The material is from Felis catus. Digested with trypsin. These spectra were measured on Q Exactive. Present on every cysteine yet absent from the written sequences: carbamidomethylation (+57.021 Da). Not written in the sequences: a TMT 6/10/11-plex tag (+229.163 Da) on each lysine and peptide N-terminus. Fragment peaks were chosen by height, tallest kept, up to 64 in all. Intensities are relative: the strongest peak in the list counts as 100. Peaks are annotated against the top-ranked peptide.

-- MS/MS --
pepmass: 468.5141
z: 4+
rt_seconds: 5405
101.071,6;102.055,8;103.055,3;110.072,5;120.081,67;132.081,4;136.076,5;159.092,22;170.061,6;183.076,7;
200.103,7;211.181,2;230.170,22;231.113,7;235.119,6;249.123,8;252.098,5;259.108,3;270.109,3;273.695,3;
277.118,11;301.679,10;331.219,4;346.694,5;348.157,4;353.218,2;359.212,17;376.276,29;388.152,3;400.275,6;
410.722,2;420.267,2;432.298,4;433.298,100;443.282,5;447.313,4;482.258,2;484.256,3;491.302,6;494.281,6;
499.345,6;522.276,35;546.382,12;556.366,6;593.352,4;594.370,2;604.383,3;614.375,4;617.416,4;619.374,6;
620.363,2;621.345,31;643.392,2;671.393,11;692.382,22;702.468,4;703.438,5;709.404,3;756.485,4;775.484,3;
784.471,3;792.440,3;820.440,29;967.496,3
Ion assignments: 376.276 -> y1 | 433.298 -> y2 | 546.382 -> y3 | 273.695 -> y3++ | 617.416 -> y4 | 775.484 -> y6 | 359.212 -> b1 | 522.276 -> b2 | 621.345 -> b3 | 692.382 -> b4 | 820.440 -> b5 | 331.219 -> a1 | 494.281 -> a2 | 593.352 -> a3 | 792.440 -> a5 | 200.103 -> int. AQ | 249.123 -> int. FE-CO | 259.108 -> int. FE-H2O | 277.118 -> int. FE | 348.157 -> int. FEA | 101.071 -> Q immonium | 102.055 -> E immonium | 120.081 -> F immonium | 136.076 -> Y immonium | 230.170 -> whole tag
Proposed peptide: EYVAQFEASALGK [secure, 99%]
Chemical formula: C80[13C]8H137N17[15N]2O25
Explained intensity: 70%
Bond coverage: 10 of 12
Residues whose order the peaks leave open: F6-E7, A8-S9